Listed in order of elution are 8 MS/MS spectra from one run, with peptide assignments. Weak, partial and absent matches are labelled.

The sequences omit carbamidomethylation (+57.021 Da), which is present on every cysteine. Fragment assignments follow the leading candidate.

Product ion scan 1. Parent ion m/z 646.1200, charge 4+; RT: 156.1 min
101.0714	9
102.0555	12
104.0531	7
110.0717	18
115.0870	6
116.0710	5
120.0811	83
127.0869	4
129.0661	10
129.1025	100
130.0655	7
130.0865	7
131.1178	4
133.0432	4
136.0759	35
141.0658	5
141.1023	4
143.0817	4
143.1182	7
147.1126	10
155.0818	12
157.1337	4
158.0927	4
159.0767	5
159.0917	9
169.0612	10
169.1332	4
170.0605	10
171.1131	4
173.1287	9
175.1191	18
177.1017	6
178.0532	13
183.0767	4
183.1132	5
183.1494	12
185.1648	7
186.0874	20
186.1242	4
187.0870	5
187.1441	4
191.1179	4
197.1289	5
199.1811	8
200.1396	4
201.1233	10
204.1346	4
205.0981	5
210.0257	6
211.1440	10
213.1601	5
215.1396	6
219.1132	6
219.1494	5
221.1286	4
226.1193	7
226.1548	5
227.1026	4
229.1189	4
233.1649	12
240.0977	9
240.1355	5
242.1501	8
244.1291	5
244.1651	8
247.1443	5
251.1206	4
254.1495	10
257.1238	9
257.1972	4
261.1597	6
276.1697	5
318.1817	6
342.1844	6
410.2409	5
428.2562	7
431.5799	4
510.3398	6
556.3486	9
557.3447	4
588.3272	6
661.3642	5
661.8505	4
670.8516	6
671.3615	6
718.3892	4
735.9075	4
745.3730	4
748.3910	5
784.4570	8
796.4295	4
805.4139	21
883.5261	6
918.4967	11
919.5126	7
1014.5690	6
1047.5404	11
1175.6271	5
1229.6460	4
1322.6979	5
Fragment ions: imm Q 101.07 | imm M 104.05 | imm F 120.08 | b2++ 129.10 | y1-NH3 130.09 | y1 147.11 | y2-H2O 226.15 | y2 244.17 | internal-PGV 254.15 | b2 257.20 | internal-PLM 342.18 | y4-H2O 410.24 | y4 428.26 | b5 510.34 | y5 556.35 | y12-NH3++ 670.85 | y6 671.36 | y13++ 735.91 | y7 784.46 | y8 883.53 | y9 1014.57 | y11 1229.65
Rank 1: KKPGVPLMFIIQNTMVLDKPSPK
Reliability: 99%

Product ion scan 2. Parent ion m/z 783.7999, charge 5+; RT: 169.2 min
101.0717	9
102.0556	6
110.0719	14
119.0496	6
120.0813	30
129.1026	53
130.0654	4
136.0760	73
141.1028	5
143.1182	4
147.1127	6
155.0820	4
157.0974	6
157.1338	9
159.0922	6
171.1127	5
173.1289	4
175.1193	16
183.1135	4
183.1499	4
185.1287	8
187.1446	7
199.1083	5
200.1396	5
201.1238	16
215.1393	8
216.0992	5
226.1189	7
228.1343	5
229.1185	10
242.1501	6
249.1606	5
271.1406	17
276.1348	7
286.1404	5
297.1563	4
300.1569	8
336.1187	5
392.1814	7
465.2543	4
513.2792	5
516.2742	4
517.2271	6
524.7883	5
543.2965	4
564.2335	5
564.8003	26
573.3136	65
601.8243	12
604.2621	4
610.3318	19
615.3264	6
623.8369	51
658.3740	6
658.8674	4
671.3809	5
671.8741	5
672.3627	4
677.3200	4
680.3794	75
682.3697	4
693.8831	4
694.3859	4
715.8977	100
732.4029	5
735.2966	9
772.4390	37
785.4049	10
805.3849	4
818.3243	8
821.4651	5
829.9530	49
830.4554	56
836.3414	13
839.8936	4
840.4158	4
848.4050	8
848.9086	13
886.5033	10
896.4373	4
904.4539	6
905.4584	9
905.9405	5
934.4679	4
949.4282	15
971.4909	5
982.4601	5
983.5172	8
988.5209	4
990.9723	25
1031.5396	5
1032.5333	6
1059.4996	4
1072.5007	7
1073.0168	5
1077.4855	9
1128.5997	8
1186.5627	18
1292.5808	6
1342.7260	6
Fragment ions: imm Q 101.07 | imm F 120.08 | imm Y 136.08 | internal-IG-CO 143.12 | internal-IA-CO 157.13 | internal-IG 171.11 | y1 175.12 | internal-IA 185.13 | internal-TL-CO 187.14 | internal-TP 199.11 | internal-LD-CO 201.12 | internal-TL 215.14 | internal-QS 216.10 | internal-LD 229.12 | internal-LQ 242.15 | internal-FQ 276.13 | internal-IGD 286.14 | y6-NH3++ 297.16 | internal-DIA 300.16 | internal-GDY 336.12 | internal-DYL 392.18 | internal-PPNR 465.25 | y5 513.28 | y10-NH3++ 516.27 | b5 517.23 | y10++ 524.79 | y11-NH3++ 564.80 | y11++ 573.31 | b6 604.26 | y6 610.33 | y12-NH3++ 615.33 | y12++ 623.84 | y13-H2O++ 671.38 | y13++ 680.38 | y14++ 715.90 | b7 735.30 | y15++ 772.44 | y16++ 829.95 | y16++ isotope 830.46 | b8 836.34 | b15-NH3++ 839.89 | b15++ 848.41 | b15++ isotope 848.91 | y17++ 886.50 | b16-NH3++ 896.44 | b9 949.43 | b18-NH3++ 982.46 | b18++ 990.97 | y10-NH3 1031.54 | b19++ 1072.50 | b10 1077.49 | y11-NH3 1128.60 | b21++ 1186.56 | b12 1292.58 | y13-NH3 1342.73
Rank 1: KGTDDSMTLQSQKFQIGDYLDIAITPPNRAPPPSGR
Reliability: 99%

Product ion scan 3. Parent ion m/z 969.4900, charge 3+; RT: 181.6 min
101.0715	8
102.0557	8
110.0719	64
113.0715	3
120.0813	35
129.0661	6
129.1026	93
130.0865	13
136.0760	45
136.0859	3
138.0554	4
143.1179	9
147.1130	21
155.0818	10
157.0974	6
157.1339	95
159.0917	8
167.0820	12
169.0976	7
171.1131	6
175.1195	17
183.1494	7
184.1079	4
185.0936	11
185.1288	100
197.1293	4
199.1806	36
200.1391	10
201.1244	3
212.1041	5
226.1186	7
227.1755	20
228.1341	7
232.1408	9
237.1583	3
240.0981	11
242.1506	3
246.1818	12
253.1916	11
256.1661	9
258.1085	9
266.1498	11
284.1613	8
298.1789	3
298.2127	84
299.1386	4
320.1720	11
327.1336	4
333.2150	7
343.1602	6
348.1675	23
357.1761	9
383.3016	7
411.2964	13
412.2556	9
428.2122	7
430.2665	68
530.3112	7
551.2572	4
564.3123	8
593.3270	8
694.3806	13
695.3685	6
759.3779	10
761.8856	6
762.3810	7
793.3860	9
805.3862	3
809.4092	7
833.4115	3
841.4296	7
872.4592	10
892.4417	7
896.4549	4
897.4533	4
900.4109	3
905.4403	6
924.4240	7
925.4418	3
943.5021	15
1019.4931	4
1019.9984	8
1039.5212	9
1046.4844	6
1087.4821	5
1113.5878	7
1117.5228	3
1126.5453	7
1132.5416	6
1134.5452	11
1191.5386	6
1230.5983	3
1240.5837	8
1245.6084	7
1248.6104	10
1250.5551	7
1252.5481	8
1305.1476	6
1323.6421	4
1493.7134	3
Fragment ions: imm F 120.08 | y1-H2O 129.10 | y1-NH3 130.09 | imm Y 136.08 | y1 147.11 | internal-PS-CO 157.10 | a2 157.13 | internal-PS-H2O 167.08 | internal-PS 185.09 | b2 185.13 | internal-IL-CO 199.18 | internal-AK 200.14 | internal-IL 227.18 | y2 246.18 | internal-PSV-H2O 266.15 | internal-PSV 284.16 | b3 298.21 | internal-YY-CO 299.14 | internal-YY 327.13 | y3 333.22 | a4 383.30 | b4 411.30 | y4-H2O 412.26 | y4 430.27 | y5 593.33 | y6 694.38 | y7 809.41 | y8 924.42 | y17++ 1019.49 | y17++ isotope 1020.00 | y9 1087.48 | y19++ 1134.55 | b21-NH3++ 1230.60 | y10 1250.56 | y22++ 1305.15
Rank 1: AILILDN[+0.9840]DGDRLFAKYYDDTYPSVK
Reliability: 55%
Other contenders: AILILDNDGDRLFAKYYDDTYPSVK at M+1 (40%)

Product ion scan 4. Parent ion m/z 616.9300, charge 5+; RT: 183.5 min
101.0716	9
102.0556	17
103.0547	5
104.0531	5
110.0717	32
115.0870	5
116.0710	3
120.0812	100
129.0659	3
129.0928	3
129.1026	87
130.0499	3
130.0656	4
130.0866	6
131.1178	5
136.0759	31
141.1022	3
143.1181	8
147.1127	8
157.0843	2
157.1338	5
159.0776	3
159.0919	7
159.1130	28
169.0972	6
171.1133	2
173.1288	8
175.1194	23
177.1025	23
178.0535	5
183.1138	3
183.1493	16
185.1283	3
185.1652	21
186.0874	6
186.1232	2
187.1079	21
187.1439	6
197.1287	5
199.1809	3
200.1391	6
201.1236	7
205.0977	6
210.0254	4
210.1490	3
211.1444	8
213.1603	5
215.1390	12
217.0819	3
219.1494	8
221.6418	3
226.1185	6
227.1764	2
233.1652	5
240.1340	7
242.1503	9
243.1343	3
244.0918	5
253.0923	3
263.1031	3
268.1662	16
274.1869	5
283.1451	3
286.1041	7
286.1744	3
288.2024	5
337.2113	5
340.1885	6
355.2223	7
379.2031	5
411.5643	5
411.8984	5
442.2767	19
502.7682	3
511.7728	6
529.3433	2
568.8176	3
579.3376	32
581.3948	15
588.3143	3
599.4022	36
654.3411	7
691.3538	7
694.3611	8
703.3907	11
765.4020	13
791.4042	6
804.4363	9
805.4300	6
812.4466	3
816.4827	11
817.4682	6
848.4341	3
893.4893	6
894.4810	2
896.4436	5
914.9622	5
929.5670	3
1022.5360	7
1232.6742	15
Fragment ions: imm Q 101.07 | imm E 102.06 | imm M 104.05 | imm H 110.07 | imm F 120.08 | a2 159.11 | b2-H2O 169.10 | y1 175.12 | b2 187.11 | y4++ 221.64 | b3-H2O 268.17 | y2 274.19 | b3 286.17 | internal-PLE 340.19 | y11+++ 411.56 | y11+++ isotope 411.90 | y4 442.28 | y9-H2O++ 502.77 | y9++ 511.77 | y5 579.34 | internal-PLEKAD 654.34 | y6 694.36 | y7 765.40 | y8 893.49 | y9 1022.54 | y11 1232.67
Rank 1: VSVIQDFVKMCLEANIPLEKADHPAVR at M+1
Reliability: 90%

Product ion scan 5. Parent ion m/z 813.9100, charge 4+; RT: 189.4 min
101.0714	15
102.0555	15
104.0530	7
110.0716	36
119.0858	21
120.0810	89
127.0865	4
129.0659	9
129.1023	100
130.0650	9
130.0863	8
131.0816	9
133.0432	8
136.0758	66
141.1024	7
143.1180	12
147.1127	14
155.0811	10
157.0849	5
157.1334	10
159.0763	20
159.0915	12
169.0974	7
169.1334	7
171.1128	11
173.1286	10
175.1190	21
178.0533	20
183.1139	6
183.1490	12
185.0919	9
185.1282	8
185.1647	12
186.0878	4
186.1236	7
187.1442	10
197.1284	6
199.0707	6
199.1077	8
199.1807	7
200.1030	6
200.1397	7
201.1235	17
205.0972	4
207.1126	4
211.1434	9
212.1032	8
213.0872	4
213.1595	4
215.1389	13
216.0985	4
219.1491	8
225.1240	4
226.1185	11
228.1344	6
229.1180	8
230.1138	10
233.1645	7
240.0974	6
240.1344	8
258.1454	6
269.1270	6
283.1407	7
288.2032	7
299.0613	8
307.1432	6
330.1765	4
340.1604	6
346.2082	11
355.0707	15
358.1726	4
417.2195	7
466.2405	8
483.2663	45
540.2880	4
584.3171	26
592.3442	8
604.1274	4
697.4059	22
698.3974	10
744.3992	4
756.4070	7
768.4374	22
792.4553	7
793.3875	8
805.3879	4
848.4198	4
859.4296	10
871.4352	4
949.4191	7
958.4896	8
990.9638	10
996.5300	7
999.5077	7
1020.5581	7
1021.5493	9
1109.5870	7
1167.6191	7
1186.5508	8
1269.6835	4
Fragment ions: imm Q 101.07 | imm M 104.05 | imm F 120.08 | imm Y 136.08 | b2-NH3 169.10 | y1 175.12 | b2 186.12 | y4-NH3 466.24 | y4 483.27 | y5 584.32 | y6 697.41 | y7 768.44 | b15++ 848.42 | b9 949.42 | b18++ 990.96 | y9 996.53 | b21++ 1186.55
Rank 1: KGTDDSMTLQSQKFQIGDYLDIAITPPNR
Reliability: 90%

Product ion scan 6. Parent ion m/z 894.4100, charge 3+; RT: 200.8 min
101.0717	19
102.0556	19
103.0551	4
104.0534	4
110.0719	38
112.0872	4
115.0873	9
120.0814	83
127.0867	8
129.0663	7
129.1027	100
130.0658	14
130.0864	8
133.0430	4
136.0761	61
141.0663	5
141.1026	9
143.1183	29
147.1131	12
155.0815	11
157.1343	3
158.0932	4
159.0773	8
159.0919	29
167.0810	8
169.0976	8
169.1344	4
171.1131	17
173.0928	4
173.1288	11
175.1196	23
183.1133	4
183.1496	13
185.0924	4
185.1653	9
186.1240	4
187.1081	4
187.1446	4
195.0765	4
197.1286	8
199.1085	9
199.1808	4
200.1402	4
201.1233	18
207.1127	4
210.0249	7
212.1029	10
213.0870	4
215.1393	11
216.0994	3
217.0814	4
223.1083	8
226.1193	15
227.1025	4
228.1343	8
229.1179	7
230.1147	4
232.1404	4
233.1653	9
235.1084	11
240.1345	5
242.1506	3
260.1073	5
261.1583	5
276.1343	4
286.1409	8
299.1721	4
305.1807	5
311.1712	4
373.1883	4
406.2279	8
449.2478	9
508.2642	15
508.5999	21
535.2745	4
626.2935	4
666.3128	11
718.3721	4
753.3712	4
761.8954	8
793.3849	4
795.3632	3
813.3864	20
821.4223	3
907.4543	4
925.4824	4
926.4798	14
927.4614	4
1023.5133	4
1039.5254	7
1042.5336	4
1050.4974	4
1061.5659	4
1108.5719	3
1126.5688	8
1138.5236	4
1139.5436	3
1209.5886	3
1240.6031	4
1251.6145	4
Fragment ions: imm Q 101.07 | imm E 102.06 | imm M 104.05 | imm F 120.08 | y1-H2O 129.10 | y1-NH3 130.09 | imm Y 136.08 | a2 143.12 | y1 147.11 | b2 171.11 | y2-H2O 200.14 | y2-NH3 201.12 | b3 286.14 | y3 305.18 | y4 406.23 | y5 535.27 | y6 666.31 | y7-H2O 795.36 | y7 813.39 | y8 926.48 | y10-H2O 1108.57 | y10 1126.57 | y11 1240.60
Rank 1: AVDFQEAQSYADDNSLLFMETSAK at M+1
Reliability: 90%

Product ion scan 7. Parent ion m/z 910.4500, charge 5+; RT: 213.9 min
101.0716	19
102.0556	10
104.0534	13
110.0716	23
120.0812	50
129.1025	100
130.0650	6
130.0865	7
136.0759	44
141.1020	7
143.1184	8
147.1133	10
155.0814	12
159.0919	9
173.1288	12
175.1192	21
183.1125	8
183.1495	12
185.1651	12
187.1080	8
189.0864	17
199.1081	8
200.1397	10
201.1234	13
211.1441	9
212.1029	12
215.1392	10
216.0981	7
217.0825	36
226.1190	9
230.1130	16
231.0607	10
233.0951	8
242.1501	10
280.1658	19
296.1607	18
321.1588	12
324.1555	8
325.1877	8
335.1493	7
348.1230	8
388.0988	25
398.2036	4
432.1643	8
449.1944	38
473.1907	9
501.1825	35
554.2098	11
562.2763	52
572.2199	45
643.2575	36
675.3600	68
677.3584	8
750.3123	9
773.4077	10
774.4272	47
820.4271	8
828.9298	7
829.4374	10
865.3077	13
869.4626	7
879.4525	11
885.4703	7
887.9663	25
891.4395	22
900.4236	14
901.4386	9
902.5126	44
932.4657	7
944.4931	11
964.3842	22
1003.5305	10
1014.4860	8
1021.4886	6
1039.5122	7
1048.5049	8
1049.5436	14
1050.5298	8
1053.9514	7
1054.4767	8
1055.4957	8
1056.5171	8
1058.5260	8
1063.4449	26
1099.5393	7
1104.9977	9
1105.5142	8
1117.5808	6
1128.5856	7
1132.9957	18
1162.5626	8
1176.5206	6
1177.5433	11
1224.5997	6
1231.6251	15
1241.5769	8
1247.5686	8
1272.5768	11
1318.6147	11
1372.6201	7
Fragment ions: imm Q 101.07 | imm E 102.06 | imm M 104.05 | imm F 120.08 | y1 175.12 | a2 189.09 | b2 217.08 | y2 335.15 | b3 348.12 | y3-NH3 432.16 | y3 449.19 | y4 562.28 | y5 675.36 | y13++ 773.41 | y6 774.43 | y14-NH3++ 828.93 | y14-NH3++ isotope 829.44 | y15-NH3++ 879.45 | y7-NH3 885.47 | y15++ 887.97 | y16++ 944.49 | y8 1003.53 | b17++ 1053.95 | y9 1117.58 | b19++ 1133.00 | y10 1231.63 | b22-H2O++ 1272.58
Rank 1: SEMTPEELQKREEEEFNTGPLSVLTQSVKNNTQVLINCR
Reliability: 90%

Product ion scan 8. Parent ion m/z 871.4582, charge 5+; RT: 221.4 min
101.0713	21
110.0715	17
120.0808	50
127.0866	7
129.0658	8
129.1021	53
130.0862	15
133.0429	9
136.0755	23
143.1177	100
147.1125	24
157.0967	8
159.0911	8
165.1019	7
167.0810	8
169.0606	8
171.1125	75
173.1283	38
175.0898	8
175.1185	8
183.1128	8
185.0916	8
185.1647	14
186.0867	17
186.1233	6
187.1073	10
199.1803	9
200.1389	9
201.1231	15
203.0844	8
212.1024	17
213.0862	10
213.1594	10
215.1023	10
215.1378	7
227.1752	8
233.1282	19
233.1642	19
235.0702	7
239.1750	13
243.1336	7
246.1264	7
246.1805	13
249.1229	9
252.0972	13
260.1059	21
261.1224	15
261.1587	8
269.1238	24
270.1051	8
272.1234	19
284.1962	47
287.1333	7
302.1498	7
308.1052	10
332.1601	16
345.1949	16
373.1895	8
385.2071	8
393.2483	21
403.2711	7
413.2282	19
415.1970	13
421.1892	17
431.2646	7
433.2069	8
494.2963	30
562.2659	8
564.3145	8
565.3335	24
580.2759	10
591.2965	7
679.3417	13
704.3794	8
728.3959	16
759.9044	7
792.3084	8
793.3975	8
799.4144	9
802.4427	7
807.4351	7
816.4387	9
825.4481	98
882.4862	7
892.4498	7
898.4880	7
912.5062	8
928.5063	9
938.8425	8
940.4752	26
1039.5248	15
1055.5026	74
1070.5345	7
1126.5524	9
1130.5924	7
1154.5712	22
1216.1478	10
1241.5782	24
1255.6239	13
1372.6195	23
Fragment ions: imm Q 101.07 | imm F 120.08 | y1-H2O 129.10 | y1-NH3 130.09 | imm C(cam) 133.04 | imm Y 136.08 | a2 143.12 | y1 147.11 | internal-VG 157.10 | b2 171.11 | internal-LS-CO 173.13 | internal-LS-H2O 183.11 | internal-DP-CO 185.09 | internal-VL-CO 185.16 | internal-GQ 186.09 | internal-GK 186.12 | internal-DV-CO 187.11 | internal-II-CO 199.18 | internal-LS 201.12 | internal-DP 213.09 | internal-VL 213.16 | internal-DV 215.10 | internal-LE-CO 215.14 | internal-II 227.18 | internal-PY-CO 233.13 | internal-LF-CO 233.16 | internal-LE 243.13 | y2 246.18 | internal-TF 249.12 | internal-PY 261.12 | internal-LF 261.16 | internal-GQT-H2O 269.12 | internal-VGD 272.12 | b3 284.20 | internal-GQT 287.13 | internal-FC 308.11 | internal-PYA 332.16 | internal-LVGD 385.21 | y3 393.25 | a4 403.27 | y7++ 413.23 | internal-LFC 421.19 | b4 431.26 | internal-PYAT 433.21 | y4 494.30 | y5 565.33 | internal-PYATF 580.28 | b5 591.30 | internal-PYATFV 679.34 | b6 704.38 | y6 728.40 | b13++ 759.90 | y7-H2O 807.44 | b14++ 816.44 | y7 825.45 | b16-H2O++ 928.51 | b25+++ 938.84 | y8 940.48 | y9 1055.50 | y10 1154.57 | y11 1255.62
Rank 1: AVLFCLSEDKKNIILEEGKEILVGDVGQTVDDPYATFVK
Reliability: 99%

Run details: The sample was taken from Homo sapiens. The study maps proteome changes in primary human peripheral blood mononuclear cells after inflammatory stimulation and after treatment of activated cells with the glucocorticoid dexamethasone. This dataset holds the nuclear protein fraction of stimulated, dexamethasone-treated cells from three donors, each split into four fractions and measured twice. Sample conditions: material: peripheral blood mononuclear cells; treatment: inflammatory stimulation plus dexamethasone; extract: nuclear proteins; method: Q Exactive LC-MS/MS. Digest: trypsin. The method of fragmentation was HCD.